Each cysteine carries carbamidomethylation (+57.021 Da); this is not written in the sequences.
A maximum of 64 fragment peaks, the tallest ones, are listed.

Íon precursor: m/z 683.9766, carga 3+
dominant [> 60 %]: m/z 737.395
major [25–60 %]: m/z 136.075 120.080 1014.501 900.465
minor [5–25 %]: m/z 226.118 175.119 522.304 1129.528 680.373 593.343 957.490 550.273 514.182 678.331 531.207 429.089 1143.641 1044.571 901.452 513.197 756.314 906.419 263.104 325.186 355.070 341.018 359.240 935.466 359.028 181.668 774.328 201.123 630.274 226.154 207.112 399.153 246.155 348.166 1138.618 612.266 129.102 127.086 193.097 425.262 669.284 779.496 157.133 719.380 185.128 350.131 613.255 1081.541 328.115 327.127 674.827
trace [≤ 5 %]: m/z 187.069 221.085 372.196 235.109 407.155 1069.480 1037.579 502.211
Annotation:
ion	m/z
y1 +R	175.119
y2 +A	246.155
y3 +L	359.240
y4 +Y	522.304
y5 +A	593.343
y6 +S	680.373
y7 +G	737.395
y8 +Y	900.465
y10 +GG	1014.501
y11 +D	1129.528
b5	531.207
b6 +V	630.274
b8 +GS	774.328
y7-H2O	719.380
b3-H2O	327.127
b3-NH3	328.115
b4-NH3	399.153
b5-H2O	513.197
b5-NH3	514.182
b6-H2O	612.266
b7-H2O	669.284
b8-H2O	756.314
LA-CO internal	157.133
LA internal	185.128
SF-CO internal	207.112
SF internal	235.109
FD internal	263.104
GSFD internal	407.155
immonium F	120.080
immonium Y	136.075
Peptide candidates:
  QTDADVGSFDGGYGSAYLAR, near certain
Molecular formula: C88H128N24O33
Theoretical neutral mass: 2048.9076 Da
Error: +0.2 ppm
Intensity explained: 63%
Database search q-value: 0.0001
Source protein: 1,4-dihydroxy-2-naphthoyl-CoA synthase (menB, P9WNP5)
Location: 183-202
Observed mass: 2048.908 Da

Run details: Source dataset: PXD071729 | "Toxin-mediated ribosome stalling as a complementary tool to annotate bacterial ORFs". The specimen is from Mycobacterium tuberculosis H37Rv. The study uses induction of the ribosome-stalling toxin VapC4 in Mycobacterium tuberculosis to find newly synthesized proteins and help annotate open reading frames. A vapC4 expression plasmid was induced (or not) with anhydrotetracycline in a parental strain and a vapBC4 deletion strain, and nascent proteins were labelled and enriched. Cultures induced with anhydrotetracycline 36 h, labelled with azidohomoalanine 12 h; newly synthesized proteins captured on alkyne click-chemistry resin, on-column trypsin digestion; label-free LC-MS/MS on Orbitrap Eclipse. The protein sample was treated with trypsin for digestion. Run on Orbitrap Eclipse.